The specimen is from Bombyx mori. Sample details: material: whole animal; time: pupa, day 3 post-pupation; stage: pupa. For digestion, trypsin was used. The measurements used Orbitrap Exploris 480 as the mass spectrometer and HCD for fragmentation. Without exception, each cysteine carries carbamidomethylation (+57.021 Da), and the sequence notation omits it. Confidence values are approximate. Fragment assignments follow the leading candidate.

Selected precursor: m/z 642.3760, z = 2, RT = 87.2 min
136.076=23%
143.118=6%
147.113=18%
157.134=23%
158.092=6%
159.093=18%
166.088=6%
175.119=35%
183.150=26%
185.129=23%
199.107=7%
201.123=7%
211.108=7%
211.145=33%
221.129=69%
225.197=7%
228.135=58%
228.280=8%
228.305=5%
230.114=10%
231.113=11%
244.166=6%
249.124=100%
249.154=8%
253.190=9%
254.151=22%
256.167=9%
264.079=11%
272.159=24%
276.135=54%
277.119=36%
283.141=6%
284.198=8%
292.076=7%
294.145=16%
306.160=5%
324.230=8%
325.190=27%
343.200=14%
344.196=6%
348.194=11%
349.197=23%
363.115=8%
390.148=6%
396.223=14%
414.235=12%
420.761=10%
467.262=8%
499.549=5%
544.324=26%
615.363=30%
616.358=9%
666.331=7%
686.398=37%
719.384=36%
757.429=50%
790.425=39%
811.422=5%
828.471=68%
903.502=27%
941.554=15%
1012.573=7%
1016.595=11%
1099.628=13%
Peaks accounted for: 175.119 is y1, 544.324 is y6, 615.363 is y7, 686.398 is y8, 757.429 is y9, 828.471 is y10, 941.554 is y11, 1099.628 is y13, 185.129 is b2, 272.159 is b3, 343.200 is b4, 158.092 is y1-NH3, 254.151 is b3-H2O, 325.190 is b4-H2O, 157.134 is a2, 244.166 is a3, 256.167 is internal-ALA
Proposed peptide: ALSALAAAAGGALAR
Confidence: 0.99
PTMs: none; Molecular formula: C55H98N18O17; Calculated monoisotopic mass: 1282.7357 Da; Precursor error: +1.3 ppm; Intensity explained: 34%; Protein's organism: Bombyx mori; Order not shown by the fragments: A1-L2, G10-A14